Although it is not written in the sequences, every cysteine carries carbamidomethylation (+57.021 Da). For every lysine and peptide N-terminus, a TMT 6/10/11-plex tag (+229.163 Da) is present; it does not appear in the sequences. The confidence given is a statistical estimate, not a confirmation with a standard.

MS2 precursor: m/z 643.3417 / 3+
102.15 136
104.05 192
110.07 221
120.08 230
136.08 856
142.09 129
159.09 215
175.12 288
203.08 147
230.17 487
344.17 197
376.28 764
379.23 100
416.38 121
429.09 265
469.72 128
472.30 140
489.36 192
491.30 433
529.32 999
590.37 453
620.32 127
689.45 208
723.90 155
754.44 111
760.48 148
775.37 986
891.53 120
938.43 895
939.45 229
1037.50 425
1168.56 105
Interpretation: TEAEDYVMAVVDK
P(correct): 99%
PTMs: only the fixed ones; Formula: C79[13C]8H140N16[15N]2O28S; Monoisotopic mass: 1927.0014 Da; Precursor mass error: +1.0 ppm; Explained intensity: 60%; Bonds covered: 8 of 12; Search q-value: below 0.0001; From protein: Microtubule-associated protein 1B (Map1b, P15205); Residues: 1033-1045; Neutral mass: 1927.003 Da
Peak annotations: imm. M = 104.05; imm. Y = 136.08; MA internal = 203.08; cleaved tag = 230.17; y1+ = 376.28; y2+ = 491.30; y3+ = 590.37; y4+ = 689.45; y5+ = 760.48; b5+ = 775.37; y6+ = 891.53; b6+ = 938.43; b7+ = 1037.50

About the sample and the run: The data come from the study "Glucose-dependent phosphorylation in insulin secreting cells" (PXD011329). The specimen is from Rattus norvegicus. Experimental condition: strain: INS-1E; material: cell lysate; medium: Krebs-Ringer bicarbonate HEPES buffer; multiplexed conditions: high glucose 16.7 mM and low glucose 2.5 mM at 5, 30 and 60 min. The enzyme used for digestion was trypsin. Instrument | LTQ Orbitrap Elite.